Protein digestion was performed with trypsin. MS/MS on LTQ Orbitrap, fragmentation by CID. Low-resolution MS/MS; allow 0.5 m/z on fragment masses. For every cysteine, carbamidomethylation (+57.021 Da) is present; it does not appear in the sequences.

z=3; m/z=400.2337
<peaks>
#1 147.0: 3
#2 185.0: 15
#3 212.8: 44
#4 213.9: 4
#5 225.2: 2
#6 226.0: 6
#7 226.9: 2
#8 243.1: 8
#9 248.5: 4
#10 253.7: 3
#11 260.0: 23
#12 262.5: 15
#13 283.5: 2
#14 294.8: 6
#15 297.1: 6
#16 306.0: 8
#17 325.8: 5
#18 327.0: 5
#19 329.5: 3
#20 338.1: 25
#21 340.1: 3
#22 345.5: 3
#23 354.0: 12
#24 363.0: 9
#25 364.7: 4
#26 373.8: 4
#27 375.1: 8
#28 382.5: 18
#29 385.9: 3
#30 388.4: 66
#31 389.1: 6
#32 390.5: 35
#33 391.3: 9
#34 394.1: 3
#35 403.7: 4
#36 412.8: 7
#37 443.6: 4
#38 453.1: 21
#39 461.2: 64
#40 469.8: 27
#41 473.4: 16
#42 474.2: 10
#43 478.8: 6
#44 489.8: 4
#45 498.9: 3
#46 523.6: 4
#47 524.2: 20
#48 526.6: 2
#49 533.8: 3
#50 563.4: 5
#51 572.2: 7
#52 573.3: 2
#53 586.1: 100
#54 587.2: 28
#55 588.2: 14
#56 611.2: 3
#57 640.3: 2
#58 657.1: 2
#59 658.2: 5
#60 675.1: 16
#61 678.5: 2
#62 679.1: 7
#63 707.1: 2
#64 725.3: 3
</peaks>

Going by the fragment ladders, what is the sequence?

The precursor's neutral mass is 1197.679 Da, given m/z 400.2337 and charge 3+.

y ladder, read from the C-terminal end, beginning with water plus a proton (19.018):
y1 147.0: +128.0 = K/Q
y2 260.0: +113.0 = L/I
y3 375.1: +115.1 = D
y4 474.2: +99.1 = V
Intact peptide (MH+) less the final y ion: 724.5 = a gap, left open

Reading the b ions from the N-terminus, with a proton (1.007) as the start:
b2 243.1: +242.1 = a mass that would fit E + L/I, or K/Q + N
b3 340.1: +97.0 = P
b4 453.1: +113.0 = L/I
b5 524.2: +71.1 = A
b6 611.2: +87.0 = S
b7 725.3: +114.1 = N

These steps get as far as [242.1]PLASNVDL(K/Q), leaving the gaps open. I and L are not distinguished.

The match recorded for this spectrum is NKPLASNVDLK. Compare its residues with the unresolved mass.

242.1: NK, 242.138 by calculation
Its calculated mass is 1197.672 Da, and the precursor gives 1197.679.

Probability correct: 0.99
Peak labels:
mz,ion
147.0,y1
226.0,b2-NH3
243.1,b2
260.0,y2
262.5,b5++
306.0,b6++
338.1,y6++
340.1,b3
363.0,b7++
375.1,y3
453.1,b4
461.2,b9-H2O++
474.2,y4
478.8,y9++
524.2,b5
611.2,b6
725.3,b7